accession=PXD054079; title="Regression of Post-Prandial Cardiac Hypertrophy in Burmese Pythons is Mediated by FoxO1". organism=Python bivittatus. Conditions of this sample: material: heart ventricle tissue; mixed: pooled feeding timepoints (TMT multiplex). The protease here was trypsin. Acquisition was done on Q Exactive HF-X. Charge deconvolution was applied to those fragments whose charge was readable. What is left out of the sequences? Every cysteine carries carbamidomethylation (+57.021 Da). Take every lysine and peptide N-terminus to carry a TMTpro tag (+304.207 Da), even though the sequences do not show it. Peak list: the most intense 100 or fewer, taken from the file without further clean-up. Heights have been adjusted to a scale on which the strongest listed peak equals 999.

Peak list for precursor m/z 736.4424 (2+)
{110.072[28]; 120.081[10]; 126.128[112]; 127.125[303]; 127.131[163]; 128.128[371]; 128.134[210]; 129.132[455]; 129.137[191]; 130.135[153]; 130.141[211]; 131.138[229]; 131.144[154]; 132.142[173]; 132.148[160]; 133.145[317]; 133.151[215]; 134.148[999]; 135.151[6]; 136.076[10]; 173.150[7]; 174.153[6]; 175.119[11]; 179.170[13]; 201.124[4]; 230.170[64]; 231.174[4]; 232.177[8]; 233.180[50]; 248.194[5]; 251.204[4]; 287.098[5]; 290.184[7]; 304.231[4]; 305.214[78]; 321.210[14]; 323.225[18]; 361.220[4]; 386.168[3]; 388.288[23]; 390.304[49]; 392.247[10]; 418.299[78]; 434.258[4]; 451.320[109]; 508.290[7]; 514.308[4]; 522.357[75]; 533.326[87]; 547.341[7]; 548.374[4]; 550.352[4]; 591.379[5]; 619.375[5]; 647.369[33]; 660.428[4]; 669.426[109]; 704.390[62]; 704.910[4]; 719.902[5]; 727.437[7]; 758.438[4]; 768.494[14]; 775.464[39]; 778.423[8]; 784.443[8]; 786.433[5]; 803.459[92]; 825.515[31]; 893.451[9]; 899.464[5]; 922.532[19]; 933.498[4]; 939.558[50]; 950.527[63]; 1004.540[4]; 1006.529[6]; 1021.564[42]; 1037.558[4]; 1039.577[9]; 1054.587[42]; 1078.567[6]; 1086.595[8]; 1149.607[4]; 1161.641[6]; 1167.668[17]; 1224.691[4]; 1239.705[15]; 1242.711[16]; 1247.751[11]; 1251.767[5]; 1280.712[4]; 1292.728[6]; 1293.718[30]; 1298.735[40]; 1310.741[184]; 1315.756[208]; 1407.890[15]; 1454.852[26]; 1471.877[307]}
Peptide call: IDNGVFAK
P(correct): 99%
Lower-ranked matches: none in contention
PTMs: only the fixed ones
Theoretical neutral mass: 1470.8692 Da
Cleavages seen: 7 of 7
Stretches of unproven order: none
Peak annotations:
m/z 120.081: immonium F
m/z 126.128: tag reporter
m/z 127.125: tag reporter
m/z 127.131: tag reporter
m/z 128.128: tag reporter
m/z 128.134: tag reporter
m/z 129.132: tag reporter
m/z 129.137: tag reporter
m/z 130.135: tag reporter
m/z 130.141: tag reporter
m/z 131.138: tag reporter
m/z 131.144: tag reporter
m/z 132.142: tag reporter
m/z 132.148: tag reporter
m/z 133.145: tag reporter
m/z 133.151: tag reporter
m/z 134.148: tag reporter
m/z 135.151: tag reporter
m/z 287.098: int DNG
m/z 305.214: whole tag
m/z 386.168: int DNGV
m/z 390.304: a1
m/z 418.299: b1
m/z 451.320: y1
m/z 522.357: y2
m/z 533.326: b2
m/z 619.375: a3
m/z 647.369: b3
m/z 669.426: y3
m/z 704.390: b4
m/z 727.437: p-H2O^2
m/z 768.494: y4
m/z 775.464: a5
m/z 786.433: b5-NH3
m/z 803.459: b5
m/z 825.515: y5
m/z 922.532: y6-NH3
m/z 933.498: b6-NH3
m/z 939.558: y6
m/z 950.527: b6
m/z 1004.540: b7-NH3
m/z 1021.564: b7
m/z 1037.558: y7-NH3
m/z 1054.587: y7
m/z 1471.877: p